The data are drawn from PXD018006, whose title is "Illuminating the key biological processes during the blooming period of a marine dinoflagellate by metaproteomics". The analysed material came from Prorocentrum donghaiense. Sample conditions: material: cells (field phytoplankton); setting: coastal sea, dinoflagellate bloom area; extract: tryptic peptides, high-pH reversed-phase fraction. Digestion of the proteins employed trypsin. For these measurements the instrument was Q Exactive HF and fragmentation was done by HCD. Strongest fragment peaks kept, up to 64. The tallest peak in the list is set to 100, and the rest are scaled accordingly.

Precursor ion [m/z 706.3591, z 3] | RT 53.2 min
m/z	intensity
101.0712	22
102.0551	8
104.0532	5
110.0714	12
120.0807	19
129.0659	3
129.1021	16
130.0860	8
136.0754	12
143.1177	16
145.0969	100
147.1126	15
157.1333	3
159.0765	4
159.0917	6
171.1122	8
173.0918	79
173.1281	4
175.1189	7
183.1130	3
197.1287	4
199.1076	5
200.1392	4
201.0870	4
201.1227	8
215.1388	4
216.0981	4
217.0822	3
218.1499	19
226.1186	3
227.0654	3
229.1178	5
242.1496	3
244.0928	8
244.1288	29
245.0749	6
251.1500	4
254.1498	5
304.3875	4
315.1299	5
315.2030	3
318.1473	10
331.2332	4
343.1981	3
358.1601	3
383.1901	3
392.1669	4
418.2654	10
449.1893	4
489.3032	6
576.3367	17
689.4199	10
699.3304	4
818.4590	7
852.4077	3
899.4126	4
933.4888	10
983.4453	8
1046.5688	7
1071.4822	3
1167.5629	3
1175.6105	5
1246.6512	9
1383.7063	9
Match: TAAVM[+15.9949]MLHAEIDELSASIAK, probability 50%; or TAAVMM[+15.9949]LHAEIDELSASIAK, probability 45%
The site of the modification is ambiguous.
Marked peaks (top candidate): 102.0551 [E immonium]; 104.0532 [M immonium]; 110.0714 [H immonium]; 129.1021 [y1-H2O]; 130.0860 [y1-NH3]; 143.1177 [internal AV-CO]; 145.0969 [a2]; 147.1126 [y1]; 159.0765 [internal SA]; 171.1122 [internal AV]; 173.0918 [b2]; 200.1392 [y2-H2O]; 201.0870 [internal AE]; 201.1227 [y2-NH3]; 217.0822 [internal DE-CO]; 218.1499 [y2]; 226.1186 [b3-H2O]; 227.0654 [internal DE-H2O]; 229.1178 [internal ID]; 242.1496 [internal AAV]; 244.1288 [b3]; 245.0749 [internal DE]; 251.1500 [internal LH]; 315.2030 [a4]; 318.1473 [internal AVM[+15.9949]]; 331.2332 [y3]; 343.1981 [b4]; 358.1601 [internal EID]; 392.1669 [internal M[+15.9949]ML]; 418.2654 [y4]; 449.1893 [internal AVM[+15.9949]M]; 489.3032 [y5]; 576.3367 [y6]; 689.4199 [y7]; 818.4590 [y8]; 933.4888 [y9]; 1046.5688 [y10]; 1175.6105 [y11]; 1246.6512 [y12]; 1383.7063 [y13]